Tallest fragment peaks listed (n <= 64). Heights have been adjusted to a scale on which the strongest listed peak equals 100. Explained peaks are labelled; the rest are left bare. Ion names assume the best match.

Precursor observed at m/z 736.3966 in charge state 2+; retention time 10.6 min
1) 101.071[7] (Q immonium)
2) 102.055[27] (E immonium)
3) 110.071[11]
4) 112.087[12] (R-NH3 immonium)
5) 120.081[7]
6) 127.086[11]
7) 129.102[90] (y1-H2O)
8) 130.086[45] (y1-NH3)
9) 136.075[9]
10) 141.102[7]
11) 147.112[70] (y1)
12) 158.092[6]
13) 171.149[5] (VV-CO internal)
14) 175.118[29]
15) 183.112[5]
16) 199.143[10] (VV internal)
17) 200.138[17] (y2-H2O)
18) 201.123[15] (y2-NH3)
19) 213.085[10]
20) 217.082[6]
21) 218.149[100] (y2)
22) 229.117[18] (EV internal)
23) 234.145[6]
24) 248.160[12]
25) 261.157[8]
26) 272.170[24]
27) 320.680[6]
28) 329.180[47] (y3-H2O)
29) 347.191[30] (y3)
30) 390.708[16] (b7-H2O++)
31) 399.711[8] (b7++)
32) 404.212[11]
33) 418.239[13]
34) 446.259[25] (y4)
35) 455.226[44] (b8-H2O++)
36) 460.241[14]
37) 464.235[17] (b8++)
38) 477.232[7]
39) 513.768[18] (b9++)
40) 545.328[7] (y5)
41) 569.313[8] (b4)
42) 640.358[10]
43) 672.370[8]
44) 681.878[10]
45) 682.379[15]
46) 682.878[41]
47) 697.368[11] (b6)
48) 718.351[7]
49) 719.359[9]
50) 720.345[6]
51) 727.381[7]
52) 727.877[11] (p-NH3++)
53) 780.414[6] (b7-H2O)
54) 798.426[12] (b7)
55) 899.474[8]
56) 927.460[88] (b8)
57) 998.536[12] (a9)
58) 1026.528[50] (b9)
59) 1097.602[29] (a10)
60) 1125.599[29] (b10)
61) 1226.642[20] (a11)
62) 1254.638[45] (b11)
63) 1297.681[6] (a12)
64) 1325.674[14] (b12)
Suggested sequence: [Carbamidomethyl]-RIQNAGTEVVEAK (speculative)
Measured neutral mass: 1470.779 Da

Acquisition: The digest was prepared with trypsin. These are HCD spectra acquired on Q Exactive HF.